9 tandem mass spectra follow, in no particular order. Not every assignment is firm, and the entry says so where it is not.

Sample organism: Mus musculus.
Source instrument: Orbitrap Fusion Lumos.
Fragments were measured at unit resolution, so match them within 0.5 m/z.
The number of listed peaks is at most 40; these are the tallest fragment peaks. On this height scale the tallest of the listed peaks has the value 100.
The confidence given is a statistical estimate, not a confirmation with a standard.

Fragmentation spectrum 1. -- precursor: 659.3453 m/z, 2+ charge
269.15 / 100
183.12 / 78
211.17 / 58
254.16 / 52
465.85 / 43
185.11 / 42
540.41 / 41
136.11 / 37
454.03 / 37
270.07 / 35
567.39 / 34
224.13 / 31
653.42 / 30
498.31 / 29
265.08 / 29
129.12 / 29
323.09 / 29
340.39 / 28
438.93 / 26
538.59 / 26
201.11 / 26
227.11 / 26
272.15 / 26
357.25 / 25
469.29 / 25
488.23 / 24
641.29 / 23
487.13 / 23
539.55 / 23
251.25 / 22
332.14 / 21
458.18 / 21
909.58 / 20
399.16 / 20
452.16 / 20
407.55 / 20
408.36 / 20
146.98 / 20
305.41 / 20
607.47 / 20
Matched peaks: y2 at 269.15; y4 at 469.29; y5 at 540.41; y6 at 653.42; b2 at 185.11; b3 at 272.15; y2-H2O at 251.25; b3-H2O at 254.16; y10 2+ or b6-H3PO4 at 567.39
Assignment: SPSS(ph)LLIASLHL
Reliability: moderate, 70%
Also possible: S(ph)PSSLLIASLHL [very low, 20%]; SPS(ph)SLLIASLHL [very low, 10%]
Same sequence; the site is what is uncertain.

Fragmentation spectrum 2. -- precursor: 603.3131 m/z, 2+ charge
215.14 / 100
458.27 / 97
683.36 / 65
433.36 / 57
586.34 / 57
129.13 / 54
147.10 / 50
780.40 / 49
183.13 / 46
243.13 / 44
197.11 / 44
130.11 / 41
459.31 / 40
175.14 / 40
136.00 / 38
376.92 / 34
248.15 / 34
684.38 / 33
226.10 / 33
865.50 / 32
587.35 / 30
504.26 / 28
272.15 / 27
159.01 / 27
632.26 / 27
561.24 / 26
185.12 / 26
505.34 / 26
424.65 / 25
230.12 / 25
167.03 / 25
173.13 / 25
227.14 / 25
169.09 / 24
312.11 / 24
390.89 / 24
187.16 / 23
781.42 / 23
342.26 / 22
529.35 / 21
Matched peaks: y1 at 147.10; y2 at 248.15; y4 at 458.27; y5 at 529.35; y6 at 586.34; y7 at 683.36; y7 2+ at 342.26; b2 at 243.13; y1-H2O at 129.13; y2-H2O at 230.12; y8-H3PO4 2+ at 376.92; y9-H3PO4 at 865.50; y9-H3PO4 2+ at 433.36; a2 at 215.14; y4 iso1 at 459.31; y7 iso1 at 684.38
Assignment: ELLS(ph)PGAPLTK
Reliability: very high, 98%
Calculated monoisotopic mass: 1204.6105 Da

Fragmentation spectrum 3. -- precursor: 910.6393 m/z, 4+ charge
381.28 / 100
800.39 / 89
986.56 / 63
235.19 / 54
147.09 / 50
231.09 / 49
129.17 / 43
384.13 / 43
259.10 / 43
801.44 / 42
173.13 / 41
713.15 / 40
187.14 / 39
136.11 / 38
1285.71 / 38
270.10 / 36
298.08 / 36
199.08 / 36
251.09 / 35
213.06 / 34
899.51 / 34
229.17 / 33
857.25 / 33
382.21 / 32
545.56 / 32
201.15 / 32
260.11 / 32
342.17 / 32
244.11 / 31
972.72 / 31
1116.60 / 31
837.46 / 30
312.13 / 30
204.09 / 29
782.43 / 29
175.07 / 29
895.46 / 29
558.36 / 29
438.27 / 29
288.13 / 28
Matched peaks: nothing assigned
Assignment: no peptide assigned

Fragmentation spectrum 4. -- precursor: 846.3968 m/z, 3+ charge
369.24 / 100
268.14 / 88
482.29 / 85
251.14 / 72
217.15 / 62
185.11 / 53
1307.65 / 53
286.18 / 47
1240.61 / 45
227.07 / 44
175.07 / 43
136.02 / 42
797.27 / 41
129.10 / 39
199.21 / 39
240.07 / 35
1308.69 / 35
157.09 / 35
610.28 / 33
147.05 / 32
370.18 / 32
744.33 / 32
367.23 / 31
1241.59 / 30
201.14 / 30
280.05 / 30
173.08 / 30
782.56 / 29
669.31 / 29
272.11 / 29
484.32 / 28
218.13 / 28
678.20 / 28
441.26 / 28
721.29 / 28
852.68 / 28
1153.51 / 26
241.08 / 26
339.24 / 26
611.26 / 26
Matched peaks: y1 at 175.07; y2 at 272.11; y3 at 369.24; y3 2+ at 185.11; y4 at 482.29; y6 at 744.33; y7 2+ at 441.26; y10 at 1153.51; y11 at 1240.61; y14 2+ at 782.56; b2 at 217.15; b14 2+ at 721.29; y1-H2O at 157.09; y16-H3PO4 2+ at 852.68; a3 at 286.18; y3 iso1 at 370.18; y11 iso1 at 1241.59
Assignment: ESPFSTSAS(ph)PLLSGSQHFDIPPR
Reliability: low, 60%
Also possible: ES(ph)PFSTSASPLLSGSQHFDIPPR [very low, 15%]; ESPFS(ph)TSASPLLSGSQHFDIPPR [very low, 15%]; ESPFSTS(ph)ASPLLSGSQHFDIPPR [very low, 5%]
Same sequence; the site is what is uncertain.

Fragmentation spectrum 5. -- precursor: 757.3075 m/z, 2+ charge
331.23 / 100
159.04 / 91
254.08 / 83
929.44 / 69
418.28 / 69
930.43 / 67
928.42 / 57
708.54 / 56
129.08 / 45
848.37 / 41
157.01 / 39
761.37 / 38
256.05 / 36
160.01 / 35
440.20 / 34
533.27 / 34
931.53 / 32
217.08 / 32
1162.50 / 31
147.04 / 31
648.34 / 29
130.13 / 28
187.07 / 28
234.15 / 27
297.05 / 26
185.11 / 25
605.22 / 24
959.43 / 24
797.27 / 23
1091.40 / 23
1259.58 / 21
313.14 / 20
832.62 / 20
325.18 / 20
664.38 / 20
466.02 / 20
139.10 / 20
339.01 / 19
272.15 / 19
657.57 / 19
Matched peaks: y1 at 147.04; y2 at 234.15; y3 at 331.23; y4 at 418.28; y5 at 533.27; y6 at 648.34; y7 at 761.37; y8 at 848.37; y10 at 1091.40; y11 at 1162.50; b2 at 185.11; y1-H2O at 129.08; y2-NH3 at 217.08; y3-H2O at 313.14; y9-NH3 at 959.43; b3-H3PO4 at 254.08; b4-H3PO4 at 325.18; b5-H3PO4 at 440.20; a2 at 157.01; parent-H3PO4 2+ at 708.54
Assignment: SPS(ph)ADQSLDDSPSK
Reliability: moderate, 65%
Also possible: S(ph)PSADQSLDDSPSK [very low, 30%]
Same sequence; the site is what is uncertain.

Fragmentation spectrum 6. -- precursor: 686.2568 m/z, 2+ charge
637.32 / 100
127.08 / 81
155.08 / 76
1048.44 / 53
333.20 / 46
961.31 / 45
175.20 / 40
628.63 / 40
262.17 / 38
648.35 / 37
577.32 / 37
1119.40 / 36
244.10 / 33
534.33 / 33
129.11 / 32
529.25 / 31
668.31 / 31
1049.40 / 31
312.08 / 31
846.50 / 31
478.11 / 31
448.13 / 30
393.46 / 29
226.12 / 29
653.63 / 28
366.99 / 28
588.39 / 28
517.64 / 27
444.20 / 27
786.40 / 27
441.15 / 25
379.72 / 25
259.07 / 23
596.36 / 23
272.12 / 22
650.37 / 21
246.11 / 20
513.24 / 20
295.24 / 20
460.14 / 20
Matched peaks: y1 at 175.20; y2 at 262.17; y3 at 333.20; y4 at 448.13; y5 at 577.32; y6 at 648.35; b2 at 155.08; b3 at 226.12; y8-H3PO4 at 846.50; y9-H3PO4 at 961.31; y10-H3PO4 at 1048.44; y11-H3PO4 at 1119.40; b4-H2O at 295.24; a2 at 127.08; parent-H3PO4 2+ at 637.32; y10-H3PO4 iso1 at 1049.40
Assignment: GPASDS(ph)EAEDASR
Reliability: high, 95%
Calculated monoisotopic mass: 1370.4987 Da

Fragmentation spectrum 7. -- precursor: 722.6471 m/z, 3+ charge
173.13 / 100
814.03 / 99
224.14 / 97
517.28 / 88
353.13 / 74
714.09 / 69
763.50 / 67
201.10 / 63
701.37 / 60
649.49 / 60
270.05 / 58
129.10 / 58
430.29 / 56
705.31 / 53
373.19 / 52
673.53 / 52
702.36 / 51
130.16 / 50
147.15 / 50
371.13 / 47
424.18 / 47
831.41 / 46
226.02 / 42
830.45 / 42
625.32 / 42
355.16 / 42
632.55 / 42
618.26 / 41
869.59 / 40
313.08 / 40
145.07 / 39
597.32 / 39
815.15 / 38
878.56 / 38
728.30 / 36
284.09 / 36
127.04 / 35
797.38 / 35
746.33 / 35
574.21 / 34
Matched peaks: y1 at 147.15; y3 at 373.19; y4 at 430.29; y5 at 517.28; y7 at 701.37; y8 at 830.45; y12 2+ at 649.49; y13 2+ at 714.09; y14 2+ at 763.50; y15 2+ at 814.03; y16 2+ at 878.56; b2 at 173.13; y1-H2O at 129.10; a2 at 145.07
Assignment: ATS(ph)AETVESENHEALSGPEK
Reliability: high, 85%
Also possible: AT(ph)SAETVESENHEALSGPEK [very low, 10%]
Same sequence; the site is what is uncertain.
Calculated monoisotopic mass: 2164.9162 Da

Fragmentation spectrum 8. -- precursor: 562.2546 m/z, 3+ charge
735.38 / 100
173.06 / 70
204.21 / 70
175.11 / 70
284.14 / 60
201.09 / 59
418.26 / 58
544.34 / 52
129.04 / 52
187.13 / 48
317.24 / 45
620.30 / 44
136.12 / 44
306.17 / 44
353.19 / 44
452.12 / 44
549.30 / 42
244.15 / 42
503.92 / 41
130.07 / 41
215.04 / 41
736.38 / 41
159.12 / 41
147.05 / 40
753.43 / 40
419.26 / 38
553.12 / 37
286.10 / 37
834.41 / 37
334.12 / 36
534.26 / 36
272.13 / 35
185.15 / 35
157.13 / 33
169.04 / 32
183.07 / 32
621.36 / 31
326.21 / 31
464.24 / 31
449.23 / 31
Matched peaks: nothing assigned
Assignment: no peptide assigned

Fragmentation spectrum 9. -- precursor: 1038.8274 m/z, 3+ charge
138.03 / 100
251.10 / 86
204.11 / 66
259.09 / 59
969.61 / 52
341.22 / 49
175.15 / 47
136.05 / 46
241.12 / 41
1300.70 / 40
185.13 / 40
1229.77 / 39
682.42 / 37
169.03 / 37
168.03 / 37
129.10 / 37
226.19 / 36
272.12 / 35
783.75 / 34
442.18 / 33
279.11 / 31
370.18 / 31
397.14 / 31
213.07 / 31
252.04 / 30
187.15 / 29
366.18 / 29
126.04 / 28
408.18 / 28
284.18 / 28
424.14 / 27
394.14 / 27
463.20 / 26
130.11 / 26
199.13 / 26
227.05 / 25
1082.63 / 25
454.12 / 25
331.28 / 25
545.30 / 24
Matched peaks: nothing assigned
Assignment: none found